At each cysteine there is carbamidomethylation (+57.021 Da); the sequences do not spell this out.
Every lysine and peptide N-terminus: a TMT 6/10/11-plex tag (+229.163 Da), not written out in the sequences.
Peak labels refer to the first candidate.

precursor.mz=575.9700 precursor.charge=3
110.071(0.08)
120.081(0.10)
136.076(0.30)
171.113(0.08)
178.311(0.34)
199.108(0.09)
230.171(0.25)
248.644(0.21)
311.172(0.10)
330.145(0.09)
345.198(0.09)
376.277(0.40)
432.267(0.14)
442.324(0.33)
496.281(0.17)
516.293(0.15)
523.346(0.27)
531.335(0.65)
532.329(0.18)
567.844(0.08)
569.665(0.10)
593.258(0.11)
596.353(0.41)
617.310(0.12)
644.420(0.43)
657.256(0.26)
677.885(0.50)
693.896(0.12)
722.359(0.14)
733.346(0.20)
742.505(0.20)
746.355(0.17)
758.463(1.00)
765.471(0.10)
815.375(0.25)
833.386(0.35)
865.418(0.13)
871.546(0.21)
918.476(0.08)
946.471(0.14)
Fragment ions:
y6 657.256
b2 +TT 432.267
b3 +V 531.335
b4 +I 644.420
b5 +N 758.463
b6 +L 871.546
y6-CH4SO 593.258
imm Y 136.076
intact tag 230.171
Likeliest peptide: TTVINLPTPSYSM(ox)G
Chance of being right: 90%
Precursor error: +1.4 ppm | Explained intensity: 37% | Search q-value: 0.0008 | Precursor neutral mass: 1724.888 Da

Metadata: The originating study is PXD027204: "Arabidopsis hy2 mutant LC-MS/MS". Species: Arabidopsis thaliana. Experimental condition: strain: Col-4; material: seedlings; genotype: wild type; medium: half-strength Murashige and Skoog, 1% sucrose, agar; fraction: 5. The digest was prepared with trypsin. The measurements used Orbitrap Fusion Lumos as the mass spectrometer and HCD for fragmentation.